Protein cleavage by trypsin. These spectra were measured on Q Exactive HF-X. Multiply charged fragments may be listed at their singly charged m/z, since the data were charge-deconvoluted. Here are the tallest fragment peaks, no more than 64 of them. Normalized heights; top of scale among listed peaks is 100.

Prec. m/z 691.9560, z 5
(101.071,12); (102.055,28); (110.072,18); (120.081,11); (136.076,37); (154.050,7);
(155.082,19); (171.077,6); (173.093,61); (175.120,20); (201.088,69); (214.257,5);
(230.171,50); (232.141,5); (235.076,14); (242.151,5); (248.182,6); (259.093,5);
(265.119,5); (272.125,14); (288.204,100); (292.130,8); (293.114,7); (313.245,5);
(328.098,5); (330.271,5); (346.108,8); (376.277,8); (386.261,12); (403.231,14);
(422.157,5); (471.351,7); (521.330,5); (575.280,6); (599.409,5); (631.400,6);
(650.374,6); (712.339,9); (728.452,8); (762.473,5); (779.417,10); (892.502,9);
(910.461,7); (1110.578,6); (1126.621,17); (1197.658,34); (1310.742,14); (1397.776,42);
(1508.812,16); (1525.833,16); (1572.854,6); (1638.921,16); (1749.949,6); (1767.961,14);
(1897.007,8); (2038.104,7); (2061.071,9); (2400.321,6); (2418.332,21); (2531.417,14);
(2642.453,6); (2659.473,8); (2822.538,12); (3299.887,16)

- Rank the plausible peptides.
  - AEAESM(ox)YQIK(tmt)YEELQSLAGK(tmt)HGDDLR (secure, 99%)

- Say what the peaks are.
    175.12 y1
  288.20 y2
  403.23 y3
  575.28 y5
  712.34 y6
  1126.62 y8
  1197.66 y9
  1310.74 y10
  1397.78 y11
  1525.83 y12
  1638.92 y13
  1767.96 y14
  1897.01 y15
  201.09 b2
  272.13 b3
  1508.81 y12-NH3
  1749.95 y14-H2O
  2400.32 y17-NH3
  173.09 a2
  235.08 internal-SM(ox)
  242.15 internal-QI
  259.09 internal-EE
  265.12 internal-YE-CO
  292.13 internal-YQ
  293.11 internal-YE
  422.16 internal-YEE
  471.35 internal-IK(tmt)
  521.33 internal-K(tmt)Y
  599.41 internal-QIK(tmt)
  650.37 internal-K(tmt)YE
  762.47 internal-YQIK(tmt)
  779.42 internal-K(tmt)YEE
  101.07 Imm-Q
  102.06 Imm-E
  110.07 Imm-H
  136.08 Imm-Y
  230.17 tag ion

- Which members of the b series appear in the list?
  b2 and b3.